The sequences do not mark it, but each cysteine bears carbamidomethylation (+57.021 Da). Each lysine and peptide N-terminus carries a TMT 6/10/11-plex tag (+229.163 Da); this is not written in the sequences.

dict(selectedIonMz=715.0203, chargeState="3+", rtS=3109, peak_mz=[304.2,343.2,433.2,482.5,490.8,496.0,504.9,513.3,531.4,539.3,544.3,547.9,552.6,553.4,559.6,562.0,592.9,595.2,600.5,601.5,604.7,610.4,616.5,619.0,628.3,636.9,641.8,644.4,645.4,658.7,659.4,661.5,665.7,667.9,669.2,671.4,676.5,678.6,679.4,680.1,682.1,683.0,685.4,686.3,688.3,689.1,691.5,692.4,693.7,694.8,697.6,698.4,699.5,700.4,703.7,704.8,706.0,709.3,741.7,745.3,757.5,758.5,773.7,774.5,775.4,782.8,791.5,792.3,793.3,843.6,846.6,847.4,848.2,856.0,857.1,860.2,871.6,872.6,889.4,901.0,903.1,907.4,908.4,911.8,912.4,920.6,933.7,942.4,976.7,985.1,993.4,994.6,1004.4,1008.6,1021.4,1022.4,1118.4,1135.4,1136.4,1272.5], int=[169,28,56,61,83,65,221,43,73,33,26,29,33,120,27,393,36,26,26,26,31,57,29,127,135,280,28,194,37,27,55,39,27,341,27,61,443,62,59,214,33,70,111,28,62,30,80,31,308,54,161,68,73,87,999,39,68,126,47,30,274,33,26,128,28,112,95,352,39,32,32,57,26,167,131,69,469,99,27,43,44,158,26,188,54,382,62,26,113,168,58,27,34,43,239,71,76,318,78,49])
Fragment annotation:
304.2: y2+
343.2: b1+
433.2: y3+
504.9: b7++
513.3: b3-H2O+
531.4: b3+
544.3: y4-H2O+
562.0: b8++
619.0: b9++
636.9: y10++
644.4: b4+
645.4: b4+ isotope
676.5: b10++
693.7: y11++
709.3: precursor-H2O+++
757.5: b5+
758.5: b5+ isotope
791.5: b12++
792.3: y6+
793.3: y6+ isotope
856.0: b13++
871.6: b6+
872.6: b6+ isotope
889.4: y7-H2O+
901.0: y15++
907.4: y7+
908.4: y7+ isotope
920.6: b14++
985.1: b15++
1008.6: b7+
1021.4: y8+
1022.4: y8+ isotope
1135.4: y9+
1136.4: y9+ isotope
1272.5: y10+
Best match: LSTLLNHNNDTEEEER (99%)
Modified residues: only the fixed ones; Molecular formula: C85[13C]4H144N25[15N]O35; Explained intensity: 52%; From protein: Nipped-B-like protein (NIPBL, Q6KC79); Taxon: Homo sapiens; Precursor neutral mass: 2142.039 Da

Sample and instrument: The sample was obtained from Homo sapiens. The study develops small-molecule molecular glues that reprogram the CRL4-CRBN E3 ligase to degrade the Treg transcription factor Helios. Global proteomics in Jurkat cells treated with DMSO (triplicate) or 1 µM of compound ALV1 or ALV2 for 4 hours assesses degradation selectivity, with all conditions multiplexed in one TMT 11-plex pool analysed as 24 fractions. The sample: run type: fraction series; strain: Jurkat; material: cells; health: T-cell acute lymphoblastic leukemia cell line; time: 4 hours; tmt channels: vehicle (DMSO) x3, ALV1 1 µM, ALV2 1 µM; fraction: 4. Proteins were proteolysed with trypsin. Acquisition: CID on Orbitrap Fusion Lumos. Fragment tolerance: 0.5 m/z.